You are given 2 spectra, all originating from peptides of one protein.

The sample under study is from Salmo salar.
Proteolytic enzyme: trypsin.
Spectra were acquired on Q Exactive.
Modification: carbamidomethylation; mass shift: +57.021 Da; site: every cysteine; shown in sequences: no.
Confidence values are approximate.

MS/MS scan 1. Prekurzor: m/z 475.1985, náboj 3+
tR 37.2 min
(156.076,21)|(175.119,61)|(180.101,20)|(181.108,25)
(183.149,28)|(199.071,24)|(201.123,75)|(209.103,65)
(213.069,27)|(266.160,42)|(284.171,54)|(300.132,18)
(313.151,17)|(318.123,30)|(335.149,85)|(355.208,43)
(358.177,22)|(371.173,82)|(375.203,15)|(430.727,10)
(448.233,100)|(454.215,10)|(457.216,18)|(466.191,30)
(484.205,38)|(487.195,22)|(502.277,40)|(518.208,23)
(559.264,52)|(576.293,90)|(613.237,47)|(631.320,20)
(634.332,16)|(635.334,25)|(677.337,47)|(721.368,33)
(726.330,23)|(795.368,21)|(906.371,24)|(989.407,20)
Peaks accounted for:
  284.171 y2
  355.208 y3
  502.277 y4
  631.320 y5
  906.371 y7
  371.173 b3
  518.208 b4
  266.160 y2-H2O
  989.407 y8-CH4SO
Candidate sequences:
1. CPLM[+15.9949]DCEFAHK: 0.99

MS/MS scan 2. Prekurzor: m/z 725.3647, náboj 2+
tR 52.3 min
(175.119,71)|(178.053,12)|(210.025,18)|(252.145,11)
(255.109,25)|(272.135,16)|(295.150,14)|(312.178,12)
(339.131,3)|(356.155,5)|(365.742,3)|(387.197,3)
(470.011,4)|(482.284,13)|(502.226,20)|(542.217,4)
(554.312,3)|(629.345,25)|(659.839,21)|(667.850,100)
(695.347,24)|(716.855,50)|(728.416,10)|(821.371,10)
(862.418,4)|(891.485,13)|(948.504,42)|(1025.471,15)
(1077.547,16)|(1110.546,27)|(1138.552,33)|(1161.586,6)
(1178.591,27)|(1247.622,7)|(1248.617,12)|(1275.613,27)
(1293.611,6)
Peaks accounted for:
  175.119 y1
  312.178 y2
  482.284 y4
  629.345 y5
  728.416 y6
  891.485 y7
  948.504 y8
  1077.547 y9
  1178.591 y10
  667.850 y11 2+
  272.135 b2
  502.226 b4
  821.371 b7
  1025.471 b9
  1138.552 b10
  1275.613 b11
  295.150 y2-NH3
  255.109 b2-NH3
  356.155 b3-NH3
  542.217 b5-NH3
  1247.622 a11
  716.855 p-NH3 2+
  387.197 int. RTE
Candidate sequences:
1. DRTEGYVFGLHR: 0.99

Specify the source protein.
Fetuin B (fetub, A0A1S3KK24).

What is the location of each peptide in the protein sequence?
DRTEGYVFGLHR (48-59), CPLMDCEFAHK (221-231).

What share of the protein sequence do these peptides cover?
Coverage: 23 of 515 residues, 4%.